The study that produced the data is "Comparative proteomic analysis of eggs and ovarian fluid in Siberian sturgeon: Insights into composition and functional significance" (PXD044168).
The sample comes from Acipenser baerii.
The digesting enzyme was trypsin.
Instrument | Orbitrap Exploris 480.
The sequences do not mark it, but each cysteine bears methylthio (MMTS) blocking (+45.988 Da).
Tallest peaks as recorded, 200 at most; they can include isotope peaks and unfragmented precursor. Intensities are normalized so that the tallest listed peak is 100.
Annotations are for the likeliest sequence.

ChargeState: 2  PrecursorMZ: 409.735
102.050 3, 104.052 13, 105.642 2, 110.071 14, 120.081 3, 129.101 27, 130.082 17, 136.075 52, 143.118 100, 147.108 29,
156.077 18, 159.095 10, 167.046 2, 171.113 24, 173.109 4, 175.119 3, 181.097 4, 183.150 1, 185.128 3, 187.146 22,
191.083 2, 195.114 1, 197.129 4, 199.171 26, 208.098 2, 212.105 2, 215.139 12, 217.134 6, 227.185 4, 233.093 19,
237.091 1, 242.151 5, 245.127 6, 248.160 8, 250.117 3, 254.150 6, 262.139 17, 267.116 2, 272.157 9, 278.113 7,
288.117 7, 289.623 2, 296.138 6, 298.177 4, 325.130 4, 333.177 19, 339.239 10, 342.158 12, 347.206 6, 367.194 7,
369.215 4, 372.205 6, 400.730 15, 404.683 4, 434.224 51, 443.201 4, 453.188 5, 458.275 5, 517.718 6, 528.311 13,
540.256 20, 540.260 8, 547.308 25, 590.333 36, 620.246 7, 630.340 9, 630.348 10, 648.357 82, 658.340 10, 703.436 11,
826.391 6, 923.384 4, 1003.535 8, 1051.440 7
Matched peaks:
262.139  y2 +DK
333.177  y3 +A
434.224  y4 +T
547.308  y5 +L
648.357  y6 +T
171.113  b2 +GL
272.157  b3 +T
129.101  y1-H2O
630.348  y6-H2O
254.150  b3-H2O
143.118  a2
400.730  precursor-H2O 2+
288.117  internal TAD
Suggested sequence: GLTLTADK
Confidence: high
Formula: C35H63N9O13
Backbone bonds with an ion: 5 of 7
Protein match: Guanylate cyclase (EOD39_8564, A0A662YZ26)
Position in protein: 2562-2569
Measured neutral mass: 817.455 Da
Termini: one end was not made by the enzyme
Residues whose order the peaks leave open: G1-L2, D7-K8